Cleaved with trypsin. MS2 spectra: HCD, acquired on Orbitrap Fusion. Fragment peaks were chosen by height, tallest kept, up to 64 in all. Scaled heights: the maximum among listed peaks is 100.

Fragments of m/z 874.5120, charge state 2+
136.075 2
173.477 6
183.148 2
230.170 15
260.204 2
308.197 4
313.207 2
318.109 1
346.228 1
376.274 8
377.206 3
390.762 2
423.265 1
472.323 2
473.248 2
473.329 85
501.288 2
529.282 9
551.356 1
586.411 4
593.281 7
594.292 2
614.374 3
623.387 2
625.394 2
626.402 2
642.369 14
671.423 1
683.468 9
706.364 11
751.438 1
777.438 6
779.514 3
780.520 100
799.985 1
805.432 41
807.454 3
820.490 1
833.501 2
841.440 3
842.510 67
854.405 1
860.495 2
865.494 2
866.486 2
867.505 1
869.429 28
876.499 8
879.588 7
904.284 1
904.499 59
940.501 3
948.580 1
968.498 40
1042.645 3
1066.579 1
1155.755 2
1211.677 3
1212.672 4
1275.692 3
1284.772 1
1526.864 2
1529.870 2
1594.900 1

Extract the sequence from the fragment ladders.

Precursor neutral mass is 1747.009 Da (m/z 874.5120, charge state 2+).

y ions in order from the C-terminus, measured from water plus a proton (19.018):
y1 376.274: +357.256 = K(+229.16)
y2 473.329: +97.055 = P
y3 586.411: +113.082 = L/I
y4 683.468: +97.057 = P
y5 780.520: +97.052 = P
y6 879.588: +99.068 = V
y7 1042.645: +163.057 = Y
y9 1284.772: +242.127 = a gap that may be E + L/I (this step gives no order)
Last y -> MH+ (whole peptide): 463.24 = a gap that may be A + Y, or F + S, or M(+15.99) + S, after taking off the terminal +229.16 (this step gives no order)

In the b series, reading runs from the N-terminus and begins at a proton (1.007):
b1 377.206: +376.199 = M(+15.99) with the terminal +229.16
b3 593.281: +216.075 = a gap that may be D + T, or E + S (this step gives no order)
b4 706.364: +113.083 = L/I
b5 869.429: +163.065 = Y
b6 968.498: +99.069 = V
b? 1275.692: +307.194 = a gap of unknown composition
How far from the last b ion to MH+ minus water? 454.31 = a gap that may be K(+229.16) + P (this step gives no order)

b 377.206 plus y 1284.772 differs from the neutral mass plus two protons by 87.05 = S
b 593.281 plus y 1284.772 differs from the neutral mass plus two protons by 129.03 = E

Match: [TMT6plex]-M[Oxidation]SELYVPPIPK[TMT6plex], calculated mass 1747.000 Da. The ladders do not distinguish L from I.

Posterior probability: 0.99
Fragment assignments: y5 at 780.52 | y2 at 473.33 | parent-CH4SO++ at 842.51 | b6-CH4SO at 904.50 | b5-CH4SO at 805.43 | b6 at 968.50 | b5 at 869.43 | intact tag at 230.17 | b4-CH4SO at 642.37 | b4 at 706.36 | y4 at 683.47 | b3-CH4SO at 529.28 | y1 at 376.27 | b3 at 593.28 | y6 at 879.59 | y3 at 586.41 | PPI internal at 308.20 | a6 at 940.50 | b1 at 377.21 | y7 at 1042.65 | b9 at 1275.69 | y5++ at 390.76 | parent-H2O++ at 865.49 | imm Y at 136.08 | y9 at 1284.77